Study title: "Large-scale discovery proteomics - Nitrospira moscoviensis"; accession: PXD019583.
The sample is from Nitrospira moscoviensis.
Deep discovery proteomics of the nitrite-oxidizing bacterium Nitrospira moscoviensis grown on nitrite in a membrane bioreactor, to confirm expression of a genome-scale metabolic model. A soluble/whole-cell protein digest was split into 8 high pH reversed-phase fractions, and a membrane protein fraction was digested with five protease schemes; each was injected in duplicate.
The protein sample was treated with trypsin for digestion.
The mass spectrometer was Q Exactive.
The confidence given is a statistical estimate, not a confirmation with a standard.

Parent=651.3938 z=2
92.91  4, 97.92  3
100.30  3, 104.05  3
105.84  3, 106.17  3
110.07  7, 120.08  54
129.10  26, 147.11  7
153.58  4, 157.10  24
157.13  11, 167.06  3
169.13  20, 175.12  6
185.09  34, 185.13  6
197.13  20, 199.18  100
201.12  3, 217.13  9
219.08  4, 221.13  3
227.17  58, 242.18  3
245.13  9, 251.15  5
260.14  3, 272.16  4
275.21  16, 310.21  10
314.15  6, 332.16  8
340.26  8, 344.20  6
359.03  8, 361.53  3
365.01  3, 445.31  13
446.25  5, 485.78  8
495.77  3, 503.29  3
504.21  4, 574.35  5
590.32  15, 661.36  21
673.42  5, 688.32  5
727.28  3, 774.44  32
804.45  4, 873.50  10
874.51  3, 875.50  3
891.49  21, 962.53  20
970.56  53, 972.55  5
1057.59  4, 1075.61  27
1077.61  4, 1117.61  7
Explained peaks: y1 +K at 147.11, y2 +K at 275.21, y4 +GI at 445.31, y5 +E at 574.35, y6 +V at 673.42, y7 +M at 804.45, y8 +S at 891.49, y8(2+) at 446.25, y9 +A at 962.53, y10 +L at 1075.61, b2 +LI at 227.17, b3 +L at 340.26, y1-H2O at 129.10, y10-H2O at 1057.59, a2 at 199.18, LAS internal at 272.16, imm. M at 104.05
Ranking:
* LILASMVEGIKK, 99%
Calculated mass: 1300.7788 Da | Bond coverage: 9 of 11 | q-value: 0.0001 | Measured neutral mass: 1300.773 Da
Likely also present: SPFPVIASGGITR (2+), giving y1 at 175.12, b2 at 185.09, b3 at 332.16, y5 at 503.29, y6 at 590.32, y7 at 661.36, y8 at 774.44, y10 at 970.56